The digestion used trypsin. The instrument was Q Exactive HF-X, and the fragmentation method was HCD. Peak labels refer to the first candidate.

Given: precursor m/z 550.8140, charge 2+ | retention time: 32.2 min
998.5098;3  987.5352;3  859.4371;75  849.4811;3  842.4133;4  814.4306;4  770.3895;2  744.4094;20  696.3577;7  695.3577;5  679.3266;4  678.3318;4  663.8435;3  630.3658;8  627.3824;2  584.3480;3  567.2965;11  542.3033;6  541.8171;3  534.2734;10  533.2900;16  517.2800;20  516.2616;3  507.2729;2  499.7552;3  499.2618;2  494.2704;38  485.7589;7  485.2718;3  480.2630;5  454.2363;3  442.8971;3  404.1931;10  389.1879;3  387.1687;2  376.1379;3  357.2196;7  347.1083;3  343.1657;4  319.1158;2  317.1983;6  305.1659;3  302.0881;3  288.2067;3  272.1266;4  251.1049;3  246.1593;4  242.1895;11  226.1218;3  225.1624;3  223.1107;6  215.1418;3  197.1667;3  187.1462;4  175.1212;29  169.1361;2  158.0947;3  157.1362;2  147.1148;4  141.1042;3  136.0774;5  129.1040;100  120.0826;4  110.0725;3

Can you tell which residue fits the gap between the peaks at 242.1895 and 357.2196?
The separation is 115.0301, consistent with aspartate (D) at residue mass 115.0269.

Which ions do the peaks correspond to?
175.1212	y1 +R
404.1931	y3 +ND
517.2800	y4 +I
630.3658	y5 +L
744.4094	y6 +N
859.4371	y7 +D
987.5352	y8 +K
494.2704	y8^2
242.1895	b2 +LK
357.2196	b3 +D
584.3480	b5 +NL
158.0947	y1-17
387.1687	y3-17
842.4133	y7-17
485.7589	y8-17^2
225.1624	b2-17
454.2363	b4-17
542.3033	precursor-17^2
343.1657	int DNL

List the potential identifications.
LKDNLINDR
Confidence: high, 99%